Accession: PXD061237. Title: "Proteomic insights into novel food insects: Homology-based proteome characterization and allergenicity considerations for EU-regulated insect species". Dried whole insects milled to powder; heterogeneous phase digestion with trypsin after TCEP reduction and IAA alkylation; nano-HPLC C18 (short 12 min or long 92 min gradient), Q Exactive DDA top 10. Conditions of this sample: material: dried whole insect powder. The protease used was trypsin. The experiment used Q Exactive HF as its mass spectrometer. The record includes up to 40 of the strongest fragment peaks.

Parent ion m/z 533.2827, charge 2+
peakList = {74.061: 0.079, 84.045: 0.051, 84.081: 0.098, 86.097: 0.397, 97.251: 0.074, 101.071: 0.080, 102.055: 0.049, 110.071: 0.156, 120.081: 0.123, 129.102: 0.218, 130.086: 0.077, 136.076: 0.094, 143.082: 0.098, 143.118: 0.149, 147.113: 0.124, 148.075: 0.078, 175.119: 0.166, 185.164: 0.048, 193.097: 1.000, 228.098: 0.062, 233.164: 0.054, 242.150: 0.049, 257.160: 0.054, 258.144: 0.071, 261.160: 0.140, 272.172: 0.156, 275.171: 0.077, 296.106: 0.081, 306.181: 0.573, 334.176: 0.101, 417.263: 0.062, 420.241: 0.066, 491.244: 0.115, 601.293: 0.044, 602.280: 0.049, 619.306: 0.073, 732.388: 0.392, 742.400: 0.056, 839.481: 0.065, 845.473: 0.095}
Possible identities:
- (cam)-LYLQSEQK: 65%
- anything else: 35%
Precursor neutral mass: 1064.551 Da
Matched peaks:
ion	m/z
imm(E-H2O)	84.045
imm(K-NH3)	84.081
imm(L/I)	86.097
imm(Q)	101.071
imm(E)	102.055
y1-H2O	129.102
y1-NH3	130.086
imm(Y)	136.076
a1	143.118
y1	147.113
internal-LQ	242.150
y2-H2O	257.160
y2-NH3	258.144
y2	275.171
a2	306.181
b2	334.176
y4	491.244
y5-H2O	601.293
y5-NH3	602.280
y5	619.306
y6	732.388